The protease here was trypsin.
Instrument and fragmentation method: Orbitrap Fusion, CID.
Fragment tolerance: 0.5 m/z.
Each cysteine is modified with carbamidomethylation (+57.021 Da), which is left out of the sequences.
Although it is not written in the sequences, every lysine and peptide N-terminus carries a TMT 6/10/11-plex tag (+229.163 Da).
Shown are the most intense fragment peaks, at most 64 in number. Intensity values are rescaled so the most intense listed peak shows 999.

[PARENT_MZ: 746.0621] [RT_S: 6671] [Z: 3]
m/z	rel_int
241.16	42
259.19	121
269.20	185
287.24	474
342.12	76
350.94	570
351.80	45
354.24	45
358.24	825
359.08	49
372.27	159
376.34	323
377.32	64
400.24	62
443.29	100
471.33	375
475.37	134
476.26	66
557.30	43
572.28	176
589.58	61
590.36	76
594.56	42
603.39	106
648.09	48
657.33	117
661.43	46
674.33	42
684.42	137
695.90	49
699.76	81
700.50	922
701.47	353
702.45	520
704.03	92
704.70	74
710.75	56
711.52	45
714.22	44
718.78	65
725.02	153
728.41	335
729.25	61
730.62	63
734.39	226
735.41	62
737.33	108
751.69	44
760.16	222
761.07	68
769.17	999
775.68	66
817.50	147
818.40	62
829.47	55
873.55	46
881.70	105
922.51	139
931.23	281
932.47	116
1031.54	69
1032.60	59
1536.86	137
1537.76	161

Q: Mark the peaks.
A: 769.17 is b12²⁺ | 700.50 is y4 | 358.24 is y1-H2O | 350.94 is y4²⁺ | 287.24 is b1 | 701.47 is y4 isotope | 376.34 is y1 | 931.23 is b15²⁺ | 760.16 is y11²⁺ | 572.28 is b3-H2O | 1537.76 is b12 isotope | 372.27 is a2 | 817.50 is b6 | 1536.86 is b12 | 475.37 is y2 | 259.19 is a1 | 603.39 is y3 or y8²⁺ | 881.70 is b14²⁺ | 590.36 is b3 | 1031.54 is b8 | 377.32 is y1 isotope | 400.24 is b2 | 818.40 is b6 isotope | 829.47 is y5 | 359.08 is y1-H2O isotope | 661.43 is b4

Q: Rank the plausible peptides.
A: GIW[Trp->Kynurenin]AGVDVM[Oxidation]DNEPQVK
Certainty: 0.90
Close rivals: none in contention

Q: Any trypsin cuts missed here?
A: There are none.

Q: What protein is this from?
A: Phosphoglycerate dehydrogenase (PAPYR_6384, A0ABQ8UHT1), residues 275 to 290.

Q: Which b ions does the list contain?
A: b1, b2, b3, b4, b6, b8, b12, b14 and b15.

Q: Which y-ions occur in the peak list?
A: y1, y2, y4, y5 and y11.